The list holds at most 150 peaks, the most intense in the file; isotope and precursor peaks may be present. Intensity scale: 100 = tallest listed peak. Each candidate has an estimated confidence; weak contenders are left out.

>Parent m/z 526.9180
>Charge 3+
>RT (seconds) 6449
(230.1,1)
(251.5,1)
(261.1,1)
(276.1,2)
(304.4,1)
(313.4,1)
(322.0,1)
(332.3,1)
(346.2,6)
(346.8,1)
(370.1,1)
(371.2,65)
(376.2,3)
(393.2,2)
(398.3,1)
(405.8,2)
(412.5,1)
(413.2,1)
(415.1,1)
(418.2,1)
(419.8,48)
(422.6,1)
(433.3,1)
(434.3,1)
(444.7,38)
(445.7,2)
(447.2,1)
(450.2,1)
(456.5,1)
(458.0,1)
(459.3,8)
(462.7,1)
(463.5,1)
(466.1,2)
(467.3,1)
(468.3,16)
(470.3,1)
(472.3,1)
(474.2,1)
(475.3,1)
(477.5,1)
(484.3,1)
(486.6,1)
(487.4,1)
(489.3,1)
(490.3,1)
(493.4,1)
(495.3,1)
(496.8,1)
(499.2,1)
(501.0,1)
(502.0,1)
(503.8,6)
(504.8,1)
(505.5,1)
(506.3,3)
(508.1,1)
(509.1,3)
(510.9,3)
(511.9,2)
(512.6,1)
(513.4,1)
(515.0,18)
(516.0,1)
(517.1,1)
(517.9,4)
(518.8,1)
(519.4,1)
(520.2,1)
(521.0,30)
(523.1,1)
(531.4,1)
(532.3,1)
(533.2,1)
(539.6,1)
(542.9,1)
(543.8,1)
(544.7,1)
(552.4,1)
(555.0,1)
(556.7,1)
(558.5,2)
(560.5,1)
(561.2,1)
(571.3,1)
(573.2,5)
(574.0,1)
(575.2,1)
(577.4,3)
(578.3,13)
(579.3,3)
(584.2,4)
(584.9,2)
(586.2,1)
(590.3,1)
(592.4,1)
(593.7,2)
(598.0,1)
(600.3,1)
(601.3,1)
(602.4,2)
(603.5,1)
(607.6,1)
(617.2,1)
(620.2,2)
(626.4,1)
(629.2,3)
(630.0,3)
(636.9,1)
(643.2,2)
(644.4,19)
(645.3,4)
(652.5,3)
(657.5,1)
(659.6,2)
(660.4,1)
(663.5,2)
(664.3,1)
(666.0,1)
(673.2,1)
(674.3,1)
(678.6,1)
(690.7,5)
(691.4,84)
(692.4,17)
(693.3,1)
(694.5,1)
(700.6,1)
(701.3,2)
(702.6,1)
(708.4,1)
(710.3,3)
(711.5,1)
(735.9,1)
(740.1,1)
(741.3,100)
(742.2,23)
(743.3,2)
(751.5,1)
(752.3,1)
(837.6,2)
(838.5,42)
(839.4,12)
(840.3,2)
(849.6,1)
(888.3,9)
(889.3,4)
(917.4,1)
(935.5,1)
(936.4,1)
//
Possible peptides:
1. (tmt)-GFSGIFPAC(cam)HPC(cam)	very strong, 99%
Theoretical neutral mass: 1577.7322 Da
Intensity explained: 75%
Cleavages seen: 6 of 11
Order not shown by the fragments: G1-G4, C9-H10, P11-C12
Marked peaks: y_4 at 573.2 | y_5 at 644.4 | y_6 at 741.3 | y_6(2+) at 371.2 | y_7 at 888.3 | y_7(2+) at 444.7 | b_4 at 578.3 | b_5 at 691.4 | b_6 at 838.5 | b_6(2+) at 419.8 | b_7(2+) at 468.3 | b_8(2+) at 503.8 | b_10(2+) at 652.5 | b_7-H2O(2+) at 459.3 | p-H2O(3+) at 521.0 | y_4 M+1 at 574.0 | b_4 M+1 at 579.3 | y_5 M+1 at 645.3 | b_5 M+1 at 692.4 | y_6 M+1 at 742.2 | b_6 M+1 at 839.4 | y_7 M+1 at 889.3

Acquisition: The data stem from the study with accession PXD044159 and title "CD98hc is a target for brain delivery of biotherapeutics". Sample from Homo sapiens. Enzymatic digestion was performed using trypsin. Instrument: Orbitrap Fusion (fragmentation by CID). Low-resolution MS/MS; allow 0.5 m/z on fragment masses.